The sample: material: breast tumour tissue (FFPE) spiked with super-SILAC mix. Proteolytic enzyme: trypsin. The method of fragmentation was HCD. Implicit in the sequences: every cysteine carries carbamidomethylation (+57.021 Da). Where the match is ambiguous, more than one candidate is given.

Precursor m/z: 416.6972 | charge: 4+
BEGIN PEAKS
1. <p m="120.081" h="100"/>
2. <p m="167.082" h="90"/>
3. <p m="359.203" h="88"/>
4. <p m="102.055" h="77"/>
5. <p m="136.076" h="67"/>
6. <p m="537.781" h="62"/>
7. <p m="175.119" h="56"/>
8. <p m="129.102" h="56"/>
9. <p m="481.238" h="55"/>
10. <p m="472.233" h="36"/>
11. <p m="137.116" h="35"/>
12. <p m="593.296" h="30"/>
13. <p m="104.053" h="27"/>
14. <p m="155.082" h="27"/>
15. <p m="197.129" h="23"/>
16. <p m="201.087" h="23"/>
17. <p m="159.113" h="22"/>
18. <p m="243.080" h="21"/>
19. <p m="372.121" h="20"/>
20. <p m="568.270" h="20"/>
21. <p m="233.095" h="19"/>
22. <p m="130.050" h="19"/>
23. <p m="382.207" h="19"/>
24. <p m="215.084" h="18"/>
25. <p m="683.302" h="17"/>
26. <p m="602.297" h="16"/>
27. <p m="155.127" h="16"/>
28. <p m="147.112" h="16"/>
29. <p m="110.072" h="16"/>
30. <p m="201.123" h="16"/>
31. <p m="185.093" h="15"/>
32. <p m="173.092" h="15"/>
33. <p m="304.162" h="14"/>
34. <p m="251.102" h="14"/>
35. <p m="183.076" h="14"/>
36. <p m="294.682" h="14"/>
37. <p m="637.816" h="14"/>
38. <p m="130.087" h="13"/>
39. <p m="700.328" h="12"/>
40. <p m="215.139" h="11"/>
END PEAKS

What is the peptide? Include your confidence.
EMEAELEDERKQ[Deamidated]R (0.99)

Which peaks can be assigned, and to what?
a1 (102.055), imm(M) (104.053), EA-CO internal (173.092), y1 (175.119), EA-H2O internal (183.076), EA internal (201.087), a2 (233.095), b2-H2O (243.080), y4(2+) (294.682), y2 (304.162), y5(2+) (359.203), b3-H2O (372.121), y7-H2O(2+) (472.233), y7(2+) (481.238), y8(2+) (537.781), y9-H2O(2+) (593.296), y9(2+) (602.297), y10(2+) (637.816)

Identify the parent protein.
Myosin-9 (MYH9, P35579), residues 1593 to 1605.